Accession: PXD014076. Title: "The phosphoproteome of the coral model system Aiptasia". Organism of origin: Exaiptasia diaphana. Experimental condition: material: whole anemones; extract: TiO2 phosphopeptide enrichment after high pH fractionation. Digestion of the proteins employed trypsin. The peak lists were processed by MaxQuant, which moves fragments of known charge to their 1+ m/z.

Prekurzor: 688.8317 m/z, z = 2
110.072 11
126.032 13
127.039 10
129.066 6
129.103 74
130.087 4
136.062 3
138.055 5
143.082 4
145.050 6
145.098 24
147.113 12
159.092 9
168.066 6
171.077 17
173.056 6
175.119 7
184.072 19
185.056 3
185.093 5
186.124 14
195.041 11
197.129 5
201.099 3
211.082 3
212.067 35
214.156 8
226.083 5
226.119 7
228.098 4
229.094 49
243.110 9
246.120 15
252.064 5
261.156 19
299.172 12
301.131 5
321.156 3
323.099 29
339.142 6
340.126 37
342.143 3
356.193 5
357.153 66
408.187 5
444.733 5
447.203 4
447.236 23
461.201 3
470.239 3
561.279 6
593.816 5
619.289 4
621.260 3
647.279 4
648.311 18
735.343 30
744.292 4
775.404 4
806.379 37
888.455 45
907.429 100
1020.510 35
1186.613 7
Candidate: NNQITASSNWNK
Confidence: 99%
PTMs: none
Molecular formula: C57H89N19O21
Theoretical neutral mass: 1375.6480 Da
Matched intensity: 62%
Bonds covered: 10 of 11
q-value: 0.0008
Protein's organism: Exaiptasia diaphana
Observed mass: 1375.649 Da
Residues the ladder does not order: none
Fragment ions:
* 147.113 = y1
* 261.156 = y2
* 447.236 = y3
* 561.279 = y4
* 648.311 = y5
* 735.343 = y6
* 806.379 = y7
* 907.429 = y8
* 1020.510 = y9
* 229.094 = b2
* 357.153 = b3
* 470.239 = b4
* 129.103 = y1-H2O
* 130.087 = y1-NH3
* 211.082 = b2-H2O
* 212.067 = b2-NH3
* 339.142 = b3-H2O
* 340.126 = b3-NH3
* 201.099 = a2
* 243.110 = int(NQ)
* 301.131 = int(NW)
* 356.193 = int(NQI)
* 159.092 = imm(W)